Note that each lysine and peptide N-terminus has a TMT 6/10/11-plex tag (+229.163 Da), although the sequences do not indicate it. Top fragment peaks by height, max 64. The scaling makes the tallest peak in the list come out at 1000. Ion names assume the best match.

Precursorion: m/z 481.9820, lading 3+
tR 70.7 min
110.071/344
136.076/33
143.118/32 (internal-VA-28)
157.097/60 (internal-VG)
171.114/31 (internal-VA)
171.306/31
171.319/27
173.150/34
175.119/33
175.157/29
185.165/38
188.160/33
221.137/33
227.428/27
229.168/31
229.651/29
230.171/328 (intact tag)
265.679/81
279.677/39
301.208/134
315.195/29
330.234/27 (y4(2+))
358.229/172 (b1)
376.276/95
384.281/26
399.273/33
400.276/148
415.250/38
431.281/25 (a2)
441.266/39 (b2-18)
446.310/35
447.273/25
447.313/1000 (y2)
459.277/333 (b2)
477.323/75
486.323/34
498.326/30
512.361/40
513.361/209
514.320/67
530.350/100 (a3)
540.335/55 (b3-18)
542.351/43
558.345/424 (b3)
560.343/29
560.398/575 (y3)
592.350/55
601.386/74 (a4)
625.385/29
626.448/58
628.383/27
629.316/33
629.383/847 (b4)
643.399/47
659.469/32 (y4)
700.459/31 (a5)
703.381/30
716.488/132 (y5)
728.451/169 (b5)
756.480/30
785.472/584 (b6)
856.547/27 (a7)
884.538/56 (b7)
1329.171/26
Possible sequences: {"QTVAVGVIKA": "high, 99%"}
Modifications: only the fixed ones
Molecular formula: C60[13C]8H120N14[15N]2O17
Calculated mass: 1442.9226 Da
Precursor mass error: +1.1 ppm
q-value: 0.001
Observed mass: 1442.924 Da
Cleavage: one end was not made by the enzyme
Order not fixed by the main ion series: K9-A10

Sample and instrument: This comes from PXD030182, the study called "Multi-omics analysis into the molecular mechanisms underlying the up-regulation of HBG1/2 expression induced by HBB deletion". Organism of origin: Homo sapiens. Sample details: strain: HUDEP2; material: cells; mixed conditions: wild type and HBB knockout. Peptides were produced with trypsin as the protease. For these measurements the instrument was LTQ Orbitrap and fragmentation was done by HCD.